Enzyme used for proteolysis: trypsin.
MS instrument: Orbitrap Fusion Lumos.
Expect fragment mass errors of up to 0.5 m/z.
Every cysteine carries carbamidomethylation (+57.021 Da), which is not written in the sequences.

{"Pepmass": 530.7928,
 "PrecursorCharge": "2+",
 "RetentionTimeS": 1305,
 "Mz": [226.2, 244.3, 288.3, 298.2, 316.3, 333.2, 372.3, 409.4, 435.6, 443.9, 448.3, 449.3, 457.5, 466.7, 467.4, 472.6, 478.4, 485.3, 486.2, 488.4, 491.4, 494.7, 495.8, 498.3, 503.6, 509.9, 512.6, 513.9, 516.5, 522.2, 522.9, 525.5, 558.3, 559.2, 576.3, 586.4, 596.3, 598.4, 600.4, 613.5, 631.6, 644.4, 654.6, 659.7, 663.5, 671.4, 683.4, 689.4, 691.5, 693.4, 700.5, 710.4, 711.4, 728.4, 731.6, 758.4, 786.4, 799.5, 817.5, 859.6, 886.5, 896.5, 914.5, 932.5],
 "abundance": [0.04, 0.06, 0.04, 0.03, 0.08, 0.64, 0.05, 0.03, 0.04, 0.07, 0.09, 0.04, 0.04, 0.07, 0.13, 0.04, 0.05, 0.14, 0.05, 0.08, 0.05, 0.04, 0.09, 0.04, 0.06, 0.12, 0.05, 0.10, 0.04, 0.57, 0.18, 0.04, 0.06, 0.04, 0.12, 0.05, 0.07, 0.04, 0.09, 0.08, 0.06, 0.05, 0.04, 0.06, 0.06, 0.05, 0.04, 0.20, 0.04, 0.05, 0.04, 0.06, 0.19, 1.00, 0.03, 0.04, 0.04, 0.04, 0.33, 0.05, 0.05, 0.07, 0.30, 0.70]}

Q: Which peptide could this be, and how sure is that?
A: KDKIQDWK
Match confidence: high, 99%

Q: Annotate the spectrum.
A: 226.2 -> b2-H2O, 244.3 -> b2, 316.3 -> y2-NH3, 333.2 -> y2, 372.3 -> b3, 448.3 -> y3, 449.3 -> y3 isotope, 467.4 -> b4-H2O, 485.3 -> b4, 486.2 -> b4 isotope, 522.2 -> prec-H2O++, 558.3 -> y4-H2O, 576.3 -> y4, 596.3 -> b5-NH3, 613.5 -> b5, 671.4 -> y5-H2O, 689.4 -> y5, 700.5 -> a6, 710.4 -> b6-H2O, 711.4 -> b6-NH3, 728.4 -> b6, 799.5 -> y6-H2O, 817.5 -> y6, 886.5 -> a7, 896.5 -> b7-H2O, 914.5 -> b7, 932.5 -> y7

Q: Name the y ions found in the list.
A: y2, y3, y4, y5, y6 and y7.

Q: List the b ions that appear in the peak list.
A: b2, b3, b4, b5, b6 and b7.

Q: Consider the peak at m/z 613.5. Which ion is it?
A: Assignment for m/z 613.5: b5, i.e. the first 5 residues (KDKIQ), charge 1+.

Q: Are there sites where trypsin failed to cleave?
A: 2 found, after K1 and K3.